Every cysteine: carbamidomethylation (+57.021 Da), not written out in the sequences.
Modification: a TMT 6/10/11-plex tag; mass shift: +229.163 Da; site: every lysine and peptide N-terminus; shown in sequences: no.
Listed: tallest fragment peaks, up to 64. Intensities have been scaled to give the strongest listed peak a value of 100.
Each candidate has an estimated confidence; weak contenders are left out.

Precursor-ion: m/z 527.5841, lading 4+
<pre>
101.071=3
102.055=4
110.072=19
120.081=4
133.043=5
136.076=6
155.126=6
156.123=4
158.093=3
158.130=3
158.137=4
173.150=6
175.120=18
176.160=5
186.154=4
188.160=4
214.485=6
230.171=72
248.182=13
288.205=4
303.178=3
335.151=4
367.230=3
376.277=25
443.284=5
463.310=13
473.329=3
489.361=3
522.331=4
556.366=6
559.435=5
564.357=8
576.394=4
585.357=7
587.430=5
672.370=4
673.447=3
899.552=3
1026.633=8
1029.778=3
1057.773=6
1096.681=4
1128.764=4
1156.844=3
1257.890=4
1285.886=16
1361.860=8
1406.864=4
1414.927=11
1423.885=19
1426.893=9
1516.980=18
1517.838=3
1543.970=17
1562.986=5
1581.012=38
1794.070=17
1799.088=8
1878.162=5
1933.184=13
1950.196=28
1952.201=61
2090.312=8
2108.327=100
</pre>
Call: KLKVEEETSK, near certain, 99%
Chemical formula: C83[13C]16H171N17[15N]4O27 | Mass error: +0.1 ppm | Intensity explained: 26% | Backbone bonds with an ion: 8 of 9 | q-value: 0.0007 | Order not fixed by the main ion series: L2-K3
Annotated peaks: 102.055 -> Imm-E, 230.171 -> cleaved tag, 376.277 -> y1, 463.310 -> y2, 559.435 -> a1, 564.357 -> y3, 587.430 -> b1, 1029.778 -> a3, 1057.773 -> b3, 1156.844 -> b4, 1257.890 -> a5, 1285.886 -> b5, 1414.927 -> b6, 1543.970 -> b7

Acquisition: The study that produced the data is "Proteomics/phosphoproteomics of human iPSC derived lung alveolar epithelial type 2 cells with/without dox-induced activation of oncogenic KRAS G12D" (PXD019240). Sample species: Homo sapiens. Sample conditions: strain: iPSC line with NKX2-1 GFP and SFTPC tdTomato reporters; material: iPSC-derived alveolar epithelial type 2 cells; genotype: doxycycline-inducible KRAS G12D in AAVS1; extract: whole proteome; tmt mix: doxycycline vs vehicle. Peptides were generated by digestion with trypsin. Instrument for these spectra: Q Exactive HF-X. Where isotope peaks gave a fragment's charge, it was converted to its singly charged m/z.